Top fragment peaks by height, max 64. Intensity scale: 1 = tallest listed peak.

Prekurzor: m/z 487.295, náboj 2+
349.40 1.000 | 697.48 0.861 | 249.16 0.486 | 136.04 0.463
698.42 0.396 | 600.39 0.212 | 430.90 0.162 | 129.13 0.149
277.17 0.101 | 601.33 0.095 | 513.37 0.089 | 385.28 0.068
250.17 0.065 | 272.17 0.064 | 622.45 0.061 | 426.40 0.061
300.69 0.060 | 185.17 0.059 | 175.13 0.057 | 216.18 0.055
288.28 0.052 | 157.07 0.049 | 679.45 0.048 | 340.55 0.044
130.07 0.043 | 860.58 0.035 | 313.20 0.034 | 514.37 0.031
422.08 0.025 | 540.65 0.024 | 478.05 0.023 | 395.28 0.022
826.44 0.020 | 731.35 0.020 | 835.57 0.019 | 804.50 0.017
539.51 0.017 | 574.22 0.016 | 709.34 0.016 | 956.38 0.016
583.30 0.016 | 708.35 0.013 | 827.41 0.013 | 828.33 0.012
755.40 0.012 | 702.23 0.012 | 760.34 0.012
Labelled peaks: 136.04 immonium Y | 157.07 y1-H2O | 175.13 y1 | 249.16 a2 | 272.17 y2 | 277.17 b2 | 300.69 y5 2+ | 349.40 y6 2+ | 385.28 y3 | 430.90 y7 2+ | 513.37 y4 | 514.37 y4 iso1 | 600.39 y5 | 601.33 y5 iso1 | 679.45 y6-H2O | 697.48 y6 | 698.42 y6 iso1 | 860.58 y7
Call: IYPSKIPR
Confidence in the match: secure, 99%
Calculated monoisotopic mass: 972.5757 Da; Share of listed intensity explained: 82%; Backbone bonds with an ion: 7 of 7; Protein's organism: Homo sapiens; Observed mass: 972.575 Da; Order not fixed by the main ion series: none

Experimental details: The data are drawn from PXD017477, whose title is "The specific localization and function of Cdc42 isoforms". The sample originates from Homo sapiens. Conditions of this sample: strain: HEK; material: cell lysate; extract: GFP-Trap immunoprecipitation, on-bead trypsin/LysC digest; time: 2 days after transfection. Proteins were subjected to digestion with trypsin. Instrument used: Orbitrap Fusion. Fragmentation used: HCD. The fragment scans are low resolution (about ±0.5 m/z).